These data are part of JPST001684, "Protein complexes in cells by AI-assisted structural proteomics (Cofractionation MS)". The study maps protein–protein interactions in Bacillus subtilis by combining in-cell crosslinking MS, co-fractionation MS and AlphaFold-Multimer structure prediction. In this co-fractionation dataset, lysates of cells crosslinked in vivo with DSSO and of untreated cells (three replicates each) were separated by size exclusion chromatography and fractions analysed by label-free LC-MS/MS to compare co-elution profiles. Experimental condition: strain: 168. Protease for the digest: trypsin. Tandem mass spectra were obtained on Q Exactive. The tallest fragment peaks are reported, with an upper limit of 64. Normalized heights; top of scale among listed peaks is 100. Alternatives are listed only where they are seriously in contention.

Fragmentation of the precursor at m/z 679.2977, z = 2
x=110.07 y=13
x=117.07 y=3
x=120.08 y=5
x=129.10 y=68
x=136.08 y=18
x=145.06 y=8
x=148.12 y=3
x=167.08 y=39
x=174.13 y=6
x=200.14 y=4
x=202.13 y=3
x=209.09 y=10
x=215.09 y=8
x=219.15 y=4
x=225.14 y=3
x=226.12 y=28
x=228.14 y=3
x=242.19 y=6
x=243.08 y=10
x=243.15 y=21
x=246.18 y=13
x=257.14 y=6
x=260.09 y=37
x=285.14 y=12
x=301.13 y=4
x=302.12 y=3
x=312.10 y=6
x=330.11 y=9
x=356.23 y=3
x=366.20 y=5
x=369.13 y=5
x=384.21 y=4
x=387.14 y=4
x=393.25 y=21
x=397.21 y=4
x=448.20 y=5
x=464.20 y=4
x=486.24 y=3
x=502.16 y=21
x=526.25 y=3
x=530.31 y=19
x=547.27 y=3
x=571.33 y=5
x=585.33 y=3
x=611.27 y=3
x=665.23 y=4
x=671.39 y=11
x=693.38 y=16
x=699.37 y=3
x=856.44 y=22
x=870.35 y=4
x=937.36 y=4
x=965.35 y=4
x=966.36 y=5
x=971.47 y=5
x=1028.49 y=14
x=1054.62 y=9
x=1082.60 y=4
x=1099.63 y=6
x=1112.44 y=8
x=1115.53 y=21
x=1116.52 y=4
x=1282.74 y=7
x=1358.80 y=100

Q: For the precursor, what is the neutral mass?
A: A neutral mass of 1356.581 Da follows from (m/z − 1.00728) × 2.

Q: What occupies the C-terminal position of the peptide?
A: Lysine (K)

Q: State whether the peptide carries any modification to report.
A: Yes. Modification list: cyclisation to pyroglutamate on the N-terminus.

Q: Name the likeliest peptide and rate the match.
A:
1. [Gln->pyro-Glu]-QMSGDYYHFVK [99%]

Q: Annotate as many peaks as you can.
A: 246.18 y2, 393.25 y3, 530.31 y4, 693.38 y5, 856.44 y6, 971.47 y7, 486.24 y7++, 1028.49 y8, 1115.53 y9, 243.08 b2, 330.11 b3, 387.14 b4, 502.16 b5, 665.23 b6, 965.35 b8, 1112.44 b9, 129.10 y1-H2O, 312.10 b3-H2O, 369.13 b4-H2O, 215.09 a2, 302.12 a3, 937.36 a8, 260.09 internal SGD, 384.21 internal HFV, 448.20 internal YHF, 464.20 internal YYH, 547.27 internal YHFV, 611.27 internal YYHF, 110.07 Imm-H, 120.08 Imm-F, 136.08 Imm-Y, 966.36 b8 isotope

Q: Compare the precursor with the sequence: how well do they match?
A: We calculate m/z 679.2977, so the error is 0.0 ppm.